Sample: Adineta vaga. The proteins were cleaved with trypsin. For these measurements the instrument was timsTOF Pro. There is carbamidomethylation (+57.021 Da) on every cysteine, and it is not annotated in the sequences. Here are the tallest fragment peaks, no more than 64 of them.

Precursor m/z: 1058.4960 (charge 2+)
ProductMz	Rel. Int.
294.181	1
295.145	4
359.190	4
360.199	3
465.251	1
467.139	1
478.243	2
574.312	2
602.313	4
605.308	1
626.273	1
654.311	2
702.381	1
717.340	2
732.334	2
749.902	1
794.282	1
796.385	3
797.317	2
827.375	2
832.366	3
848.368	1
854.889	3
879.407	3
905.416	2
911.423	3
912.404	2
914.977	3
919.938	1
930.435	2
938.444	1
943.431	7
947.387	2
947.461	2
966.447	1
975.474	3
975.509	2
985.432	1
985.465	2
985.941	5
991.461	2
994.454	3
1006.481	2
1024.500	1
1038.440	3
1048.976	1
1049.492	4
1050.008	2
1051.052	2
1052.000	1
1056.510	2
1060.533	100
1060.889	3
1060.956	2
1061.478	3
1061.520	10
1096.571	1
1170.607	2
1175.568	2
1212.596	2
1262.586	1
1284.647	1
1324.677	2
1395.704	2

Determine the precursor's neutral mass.
In daltons, 2114.977, from (m/z − 1.00728) × 2.

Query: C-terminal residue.
K = lysine.

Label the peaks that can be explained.
y3 +PDK = 359.190, y8 = 943.431, y9 +I = 1056.510, y11 +N[Deamidated]I = 1284.647, y15++ = 854.889, y16++ +L = 911.423, b2 +FF = 295.145, b4 +LG = 465.251, b5 +H = 602.313, b6 +D = 717.340, b7 +D = 832.366, b8 +N[Deamidated] = 947.387, b15++ = 879.407, b17++ +PD = 985.432, y4-H2O = 478.243, a5 = 574.312, precursor-H2O++ = 1049.492

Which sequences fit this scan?
FFLGHDDN[Deamidated]IISSCLHPDK
Certainty: 98%

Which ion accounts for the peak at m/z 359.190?
For m/z 359.190, the assignment is y3: the last 3 residues (PDK), charge 1+.